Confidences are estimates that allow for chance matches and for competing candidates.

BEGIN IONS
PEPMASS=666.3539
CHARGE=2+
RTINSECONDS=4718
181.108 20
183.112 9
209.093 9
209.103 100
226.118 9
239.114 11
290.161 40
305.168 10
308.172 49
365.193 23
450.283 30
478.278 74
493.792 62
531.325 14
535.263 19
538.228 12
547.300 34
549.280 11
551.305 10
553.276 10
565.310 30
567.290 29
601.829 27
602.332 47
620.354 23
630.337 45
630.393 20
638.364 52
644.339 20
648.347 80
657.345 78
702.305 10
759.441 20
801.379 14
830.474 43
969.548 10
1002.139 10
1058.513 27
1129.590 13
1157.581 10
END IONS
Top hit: ETDRAEVLSGVR (confidence 90%)
Modified residues: none
Chemical formula: C54H94N18O21
Monoisotopic mass: 1330.6841 Da
Error: +6.9 ppm
From protein: Chorismate synthase (aroC, Q8KCI9)
Position in protein: 53-64
Taxon: Chlorobaculum tepidum
Observed mass: 1330.693 Da
Fragment matches: 493.792 y9++; 531.325 y5+; 551.305 y10++; 601.829 y11++; 630.393 y6+; 657.345 precursor-H2O++; 702.305 b6+; 759.441 y7+; 801.379 b7+; 830.474 y8+; 969.548 y9-NH3+; 1058.513 b10+; 1129.590 a11+; 1157.581 b11+

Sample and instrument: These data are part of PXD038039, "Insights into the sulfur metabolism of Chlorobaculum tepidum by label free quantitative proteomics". Organism of origin: Chlorobaculum tepidum TLS. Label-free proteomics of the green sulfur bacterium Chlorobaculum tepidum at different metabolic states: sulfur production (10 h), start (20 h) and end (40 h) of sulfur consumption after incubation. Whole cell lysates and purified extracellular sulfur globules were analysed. The sample: material: whole cell lysate; time: 40 hours post incubation. The protease here was trypsin. Peptides were fragmented with HCD.